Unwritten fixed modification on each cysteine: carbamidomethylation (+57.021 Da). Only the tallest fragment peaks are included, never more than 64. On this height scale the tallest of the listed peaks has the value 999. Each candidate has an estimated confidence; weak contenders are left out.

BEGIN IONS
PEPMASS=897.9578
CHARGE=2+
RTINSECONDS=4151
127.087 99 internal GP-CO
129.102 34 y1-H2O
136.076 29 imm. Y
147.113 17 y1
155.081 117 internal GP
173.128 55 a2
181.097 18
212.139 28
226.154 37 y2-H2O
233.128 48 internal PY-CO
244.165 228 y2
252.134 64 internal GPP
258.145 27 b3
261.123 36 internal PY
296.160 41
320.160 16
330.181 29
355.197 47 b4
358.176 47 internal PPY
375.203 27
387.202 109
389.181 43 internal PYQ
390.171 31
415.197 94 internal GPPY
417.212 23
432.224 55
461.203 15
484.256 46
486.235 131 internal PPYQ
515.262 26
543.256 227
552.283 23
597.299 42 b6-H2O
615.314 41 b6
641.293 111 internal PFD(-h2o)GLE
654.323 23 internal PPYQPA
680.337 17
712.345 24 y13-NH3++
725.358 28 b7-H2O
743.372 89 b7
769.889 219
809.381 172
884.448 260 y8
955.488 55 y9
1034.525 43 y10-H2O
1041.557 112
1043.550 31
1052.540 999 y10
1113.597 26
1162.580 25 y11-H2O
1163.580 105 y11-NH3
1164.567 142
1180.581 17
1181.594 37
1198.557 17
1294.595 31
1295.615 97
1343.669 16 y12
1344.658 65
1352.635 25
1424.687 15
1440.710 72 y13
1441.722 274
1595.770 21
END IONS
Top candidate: SIGPPYQPAPFD(-h2o)GLEPK
Match confidence: about even, 60%
Alternative assignments: SIGPPYQPAPFDGLE(-h2o)PK - less likely, 30%
The fragments leave the site open.
Organism: Sordaria macrospora

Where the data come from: Organism: Sordaria macrospora. Experimental condition: strain: R19027 (wild type); genotype: wild type; genome: PRJNA391581; material: mycelium; time: 7 days; medium: BMM liquid medium; method: trypsin digestion, pH 8. Digested with trypsin.